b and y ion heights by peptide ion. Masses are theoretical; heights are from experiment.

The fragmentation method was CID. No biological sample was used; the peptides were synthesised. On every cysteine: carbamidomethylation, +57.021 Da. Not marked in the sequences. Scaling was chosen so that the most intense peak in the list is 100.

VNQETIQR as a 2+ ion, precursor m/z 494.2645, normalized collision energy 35
```text
pico m/z 175.12, int. 30 y1
pico m/z 214.12, int. 33 b2
pico m/z 259.16, int. 2 y4++
pico m/z 303.18, int. 43 y2
pico m/z 323.68, int. 2 y5++
pico m/z 342.18, int. 20 b3
pico m/z 387.71, int. 46 y6++
pico m/z 416.26, int. 35 y3
pico m/z 444.73, int. 52 y7++
pico m/z 471.22, int. 37 b4
pico m/z 517.31, int. 57 y4
pico m/z 572.27, int. 7 b5
pico m/z 646.35, int. 67 y5
pico m/z 685.35, int. 11 b6
pico m/z 774.41, int. 100 y6
pico m/z 813.41, int. 17 b7
pico m/z 888.45, int. 7 y7
```

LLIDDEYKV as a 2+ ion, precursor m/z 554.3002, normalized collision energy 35
```text
pico m/z 227.18, int. 32 b2
pico m/z 246.18, int. 4 y2
pico m/z 340.26, int. 6 b3
pico m/z 409.24, int. 6 y3
pico m/z 441.22, int. 8 y7++
pico m/z 455.29, int. 4 b4
pico m/z 495.76, int. 19 b8++
pico m/z 497.76, int. 2 y8++
pico m/z 538.29, int. 3 y4
pico m/z 570.31, int. 2 b5
pico m/z 653.31, int. 7 y5
pico m/z 699.36, int. 4 b6
pico m/z 768.34, int. 31 y6
pico m/z 862.42, int. 15 b7
pico m/z 881.43, int. 100 y7
pico m/z 990.51, int. 11 b8
pico m/z 994.51, int. 4 y8
```

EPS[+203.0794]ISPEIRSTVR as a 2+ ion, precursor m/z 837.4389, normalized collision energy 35
```text
pico m/z 462.27, int. 1 y4
pico m/z 724.39, int. 4 y11++
pico m/z 731.45, int. 7 y6
pico m/z 772.92, int. 100 y12++
pico m/z 1499.76, int. 2 b12
```

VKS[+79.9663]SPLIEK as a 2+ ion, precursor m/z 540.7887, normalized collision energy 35
```text
pico m/z 228.17, int. 7 b2
pico m/z 241.60, int. 1 b4++
pico m/z 276.16, int. 3 y2
pico m/z 389.24, int. 3 y3
pico m/z 395.17, int. 2 b3
pico m/z 427.21, int. 1 y7++
pico m/z 491.25, int. 100 y8++
pico m/z 502.32, int. 1 y4
pico m/z 599.38, int. 5 y5
pico m/z 686.41, int. 8 y6
pico m/z 805.42, int. 3 b7
pico m/z 853.41, int. 11 y7
pico m/z 934.46, int. 2 b8
```

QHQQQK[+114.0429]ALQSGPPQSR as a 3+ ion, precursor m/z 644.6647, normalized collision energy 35
```text
pico m/z 244.13, int. 1 y4++
pico m/z 262.15, int. 5 y2
pico m/z 266.12, int. 2 b2
pico m/z 292.66, int. 11 y5++
pico m/z 364.69, int. 1 y7++
pico m/z 390.21, int. 2 y3
pico m/z 394.18, int. 2 b3
pico m/z 428.72, int. 13 y8++
pico m/z 446.72, int. 2 b6++
pico m/z 482.24, int. 4 b7++
pico m/z 485.26, int. 11 y9++
pico m/z 487.26, int. 11 y4
pico m/z 520.78, int. 14 y10++
pico m/z 522.24, int. 9 b4
pico m/z 538.78, int. 19 b8++
pico m/z 584.32, int. 100 y5
pico m/z 602.81, int. 25 b9++
pico m/z 641.34, int. 9 y6
pico m/z 650.30, int. 5 b5
pico m/z 674.84, int. 22 b11++
pico m/z 705.88, int. 4 y12++
pico m/z 723.37, int. 3 b12++
pico m/z 728.37, int. 85 y7
pico m/z 769.91, int. 7 y13++
pico m/z 771.89, int. 1 b13++
pico m/z 833.93, int. 9 y14++
pico m/z 835.92, int. 5 b14++
pico m/z 856.43, int. 52 y8
pico m/z 879.44, int. 1 b15++
pico m/z 892.44, int. 1 b6
pico m/z 963.48, int. 1 b7
pico m/z 969.51, int. 14 y9
pico m/z 1040.55, int. 6 y10
pico m/z 1076.56, int. 1 b8
```

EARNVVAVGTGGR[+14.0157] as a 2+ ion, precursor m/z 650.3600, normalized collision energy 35
```text
pico m/z 303.18, int. 1 y3
pico m/z 357.19, int. 5 b3
pico m/z 365.71, int. 1 y8++
pico m/z 404.23, int. 2 y4
pico m/z 415.25, int. 1 y9++
pico m/z 461.25, int. 9 y5
pico m/z 471.23, int. 2 b4
pico m/z 472.27, int. 2 y10++
pico m/z 527.79, int. 1 b11++
pico m/z 550.32, int. 4 y11++
pico m/z 556.30, int. 1 b12++
pico m/z 560.32, int. 4 y6
pico m/z 570.30, int. 2 b5
pico m/z 585.84, int. 100 y12++
pico m/z 631.35, int. 16 y7
pico m/z 669.37, int. 4 b6
pico m/z 730.42, int. 14 y8
pico m/z 740.40, int. 5 b7
pico m/z 829.49, int. 5 y9
pico m/z 839.47, int. 9 b8
pico m/z 896.49, int. 2 b9
pico m/z 943.53, int. 13 y10
pico m/z 997.54, int. 2 b10
pico m/z 1054.56, int. 2 b11
pico m/z 1111.59, int. 6 b12
```

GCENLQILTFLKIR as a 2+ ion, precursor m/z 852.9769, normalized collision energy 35
```text
pico m/z 288.20, int. 8 y2
pico m/z 347.10, int. 3 b3
pico m/z 416.30, int. 16 y3
pico m/z 445.79, int. 2 y7++
pico m/z 461.14, int. 4 b4
pico m/z 529.38, int. 28 y4
pico m/z 566.37, int. 2 y9++
pico m/z 574.23, int. 21 b5
pico m/z 622.91, int. 5 y10++
pico m/z 676.45, int. 33 y5
pico m/z 679.93, int. 24 y11++
pico m/z 702.29, int. 5 b6
pico m/z 709.38, int. 2 b12++
pico m/z 744.45, int. 19 y12++
pico m/z 765.92, int. 2 b13++
pico m/z 777.50, int. 70 y6
pico m/z 815.37, int. 14 b7
pico m/z 824.47, int. 9 y13++
pico m/z 890.58, int. 100 y7
pico m/z 928.46, int. 7 b8
pico m/z 1003.67, int. 76 y8
pico m/z 1029.50, int. 4 b9
pico m/z 1131.72, int. 83 y9
pico m/z 1176.57, int. 4 b10
pico m/z 1244.81, int. 17 y10
pico m/z 1289.66, int. 4 b11
pico m/z 1358.85, int. 8 y11
pico m/z 1417.75, int. 2 b12
pico m/z 1487.89, int. 5 y12
pico m/z 1530.83, int. 10 b13
```